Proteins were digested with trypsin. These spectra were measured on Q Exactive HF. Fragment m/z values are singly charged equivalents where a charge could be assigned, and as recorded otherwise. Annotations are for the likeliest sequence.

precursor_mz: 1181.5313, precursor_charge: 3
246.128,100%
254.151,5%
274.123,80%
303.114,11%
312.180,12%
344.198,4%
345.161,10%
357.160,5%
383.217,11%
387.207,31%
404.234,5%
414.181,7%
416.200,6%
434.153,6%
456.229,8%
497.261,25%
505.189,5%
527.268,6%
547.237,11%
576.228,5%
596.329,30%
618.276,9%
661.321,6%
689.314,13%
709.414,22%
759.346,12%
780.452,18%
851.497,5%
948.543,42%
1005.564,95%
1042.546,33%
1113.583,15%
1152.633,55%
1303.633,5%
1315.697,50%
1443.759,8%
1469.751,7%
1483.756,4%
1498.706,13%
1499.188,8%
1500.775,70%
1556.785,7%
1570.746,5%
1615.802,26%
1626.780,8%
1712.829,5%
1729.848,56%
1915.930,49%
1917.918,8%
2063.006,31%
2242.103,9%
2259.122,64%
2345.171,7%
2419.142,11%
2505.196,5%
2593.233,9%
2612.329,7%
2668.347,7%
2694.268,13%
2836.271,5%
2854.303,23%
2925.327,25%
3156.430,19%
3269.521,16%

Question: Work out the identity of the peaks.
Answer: 312.180 y2 +HR; 383.217 y3 +A; 497.261 y4 +N; 596.329 y5 +V; 709.414 y6 +I; 780.452 y7 +A; 851.497 y8 +A; 948.543 y9 +P; 1005.564 y10 +G; 1152.633 y11 +F; 1315.697 y12 +Y; 1443.759 y13 +Q; 1500.775 y14 +G; 1615.802 y15 +D; 1729.848 y16 +N; 1915.930 y17 +W; 2063.006 y18 +F; 2259.122 y20 +PV; 2419.142 y21 +C[Carbamidomethyl]; 2593.233 y23 +SS; 2694.268 y24 +T; 2854.303 y25 +C[Carbamidomethyl]; 2925.327 y26 +A; 3156.430 y28 +C[Carbamidomethyl]A; 274.123 b2 +C[Carbamidomethyl]I; 387.207 b3 +L; 547.237 b4 +C[Carbamidomethyl]; 618.276 b5 +A; 689.314 b6 +A; 1483.756 y14-17; 1712.829 y16-17; 2242.103 y20-17; 2836.271 y25-18; 246.128 a2; 661.321 a6; 303.114 int. C[Carbamidomethyl]AA; 344.198 int. PVF; 345.161 int. LC[Carbamidomethyl]A; 357.160 int. C[Carbamidomethyl]PV; 416.200 int. LC[Carbamidomethyl]AA; 759.346 int. PVFWND

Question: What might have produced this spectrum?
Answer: C[Carbamidomethyl]ILC[Carbamidomethyl]AAC[Carbamidomethyl]TSSC[Carbamidomethyl]PVFWNDGQYFGPAAIVNAHR (0.99)

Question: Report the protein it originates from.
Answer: Succinate dehydrogenase iron-sulfur subunit (sdhB, A0ABY3YZP7), residues 169 to 199.

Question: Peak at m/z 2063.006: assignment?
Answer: The identity of the m/z 2063.006 peak is y18: the last 18 residues (FWNDGQYFGPAAIVNAHR), charge 1+.

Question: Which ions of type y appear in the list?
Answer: y2, y3, y4, y5, y6, y7, y8, y9, y10, y11, y12, y13, y14, y15, y16, y17, y18, y20, y21, y23, y24, y25, y26 and y28.

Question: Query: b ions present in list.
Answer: b2, b3, b4, b5 and b6.